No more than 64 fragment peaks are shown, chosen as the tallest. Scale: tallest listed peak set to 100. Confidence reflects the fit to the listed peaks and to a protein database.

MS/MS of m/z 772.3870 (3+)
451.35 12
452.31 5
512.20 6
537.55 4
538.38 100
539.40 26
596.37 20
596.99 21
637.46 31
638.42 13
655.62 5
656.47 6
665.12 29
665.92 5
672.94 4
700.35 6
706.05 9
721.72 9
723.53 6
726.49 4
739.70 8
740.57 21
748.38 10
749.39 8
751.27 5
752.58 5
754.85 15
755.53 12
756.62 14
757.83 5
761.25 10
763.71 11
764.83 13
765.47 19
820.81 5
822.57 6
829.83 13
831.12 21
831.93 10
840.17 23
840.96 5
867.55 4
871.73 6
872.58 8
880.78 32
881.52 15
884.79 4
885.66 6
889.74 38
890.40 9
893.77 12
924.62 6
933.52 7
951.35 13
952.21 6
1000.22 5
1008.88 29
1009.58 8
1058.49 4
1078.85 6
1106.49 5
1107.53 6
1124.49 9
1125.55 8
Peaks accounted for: {"y1+": 451.35, "y2+": 538.38, "y3+": 637.46, "y4+": 765.47, "y9++": 665.12, "y10++": 721.72, "y11++": 764.83, "y13++": 893.77, "y14++": 951.35, "y15++": 1008.88, "y16+++": 706.05, "b10+": 1124.49, "b15++": 840.17, "b16++": 889.74, "b5-H2O+": 512.20, "b10-H2O+": 1106.49, "b10-NH3+": 1107.53, "b15-H2O++": 831.12, "y8++ or y13+++": 596.37, "b16-H2O++ or b16-NH3++": 880.78, "y1+ isotope": 452.31, "y2+ isotope": 539.40, "y3+ isotope": 638.42, "b10+ isotope": 1125.55}
Peptide call: EAVDDQESLHPSNQQVSK(tmtpro) - secure
Molecular formula: C90[13C]7H156N26[15N]2O37
Calculated mass: 2314.1362 Da
Precursor mass error: +1.3 ppm
Explained intensity: 60%
Bonds covered: 12 of 17
Source protein: Secretogranin-1 (Chgb, O35314)
Position in protein: 131-148

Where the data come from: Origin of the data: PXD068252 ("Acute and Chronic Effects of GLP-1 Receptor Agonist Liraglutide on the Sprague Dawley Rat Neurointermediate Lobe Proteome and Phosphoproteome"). Sample origin: Rattus norvegicus. Experimental condition: material: neurointermediate lobe of pituitary; strain: Sprague Dawley; fraction: 12. Digestion enzyme: trypsin. For these measurements the instrument was Orbitrap Fusion Lumos and fragmentation was done by CID. Expect fragment mass errors of up to 0.5 m/z.